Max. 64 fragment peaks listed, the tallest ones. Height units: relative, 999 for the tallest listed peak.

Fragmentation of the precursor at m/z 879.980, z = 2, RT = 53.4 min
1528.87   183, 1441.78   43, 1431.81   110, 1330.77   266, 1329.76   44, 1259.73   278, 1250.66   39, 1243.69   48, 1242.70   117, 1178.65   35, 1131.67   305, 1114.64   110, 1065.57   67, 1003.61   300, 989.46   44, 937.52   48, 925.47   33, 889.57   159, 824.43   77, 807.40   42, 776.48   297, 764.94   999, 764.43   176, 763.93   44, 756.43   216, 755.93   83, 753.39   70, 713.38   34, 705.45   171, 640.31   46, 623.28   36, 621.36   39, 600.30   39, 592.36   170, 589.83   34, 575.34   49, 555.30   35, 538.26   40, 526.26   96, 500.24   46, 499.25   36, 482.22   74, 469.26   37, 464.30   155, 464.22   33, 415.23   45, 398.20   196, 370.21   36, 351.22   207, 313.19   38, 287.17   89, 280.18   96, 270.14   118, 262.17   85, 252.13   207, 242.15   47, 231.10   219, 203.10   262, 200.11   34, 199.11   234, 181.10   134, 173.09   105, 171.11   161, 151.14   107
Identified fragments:
151.14  y1
171.11  internal PT-CO
173.09  internal TA
181.10  internal PT-H2O
199.11  internal PT
203.10  a2
231.10  b2
242.15  internal LQ
252.13  internal PTA-H2O
262.17  y2-H2O
270.14  internal PTA
280.18  y2
313.19  internal ALQ
351.22  y3
398.20  internal PTAQ
464.30  y4
482.22  b5-H2O
500.24  b5
526.26  internal PTAQQ
575.34  y5-NH3
592.36  y5
621.36  y11-H2O^2
640.31  internal PTAQQN
705.45  y6
755.93  y14-H2O^2
756.43  y14-NH3^2
764.94  y14^2
776.48  y7
889.57  y8
1003.61  y9
1114.64  y10-NH3
1131.67  y10
1242.70  y11-NH3
1259.73  y11
1330.77  y12
1431.81  y13
1528.87  y14
Best match: TEPTAQQNLALQLAEK(+4.03)
Confidence: firm
Other candidates: n/a
Chemical formula: C75H123[2H]4N21O27 | Share of listed intensity explained: 83% | Bonds covered: 14 of 15 | Precursor neutral mass: 1757.945 Da

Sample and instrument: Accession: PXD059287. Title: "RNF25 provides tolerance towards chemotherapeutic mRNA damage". The sample analysed here came from Homo sapiens. Sample details: strain: HAP1; material: cells; dose: 5 µM; time: 4 hours; extract: diGly (ubiquitin remnant) peptide enrichment. Protease used: trypsin. MS2 spectra: HCD, acquired on Q Exactive Plus.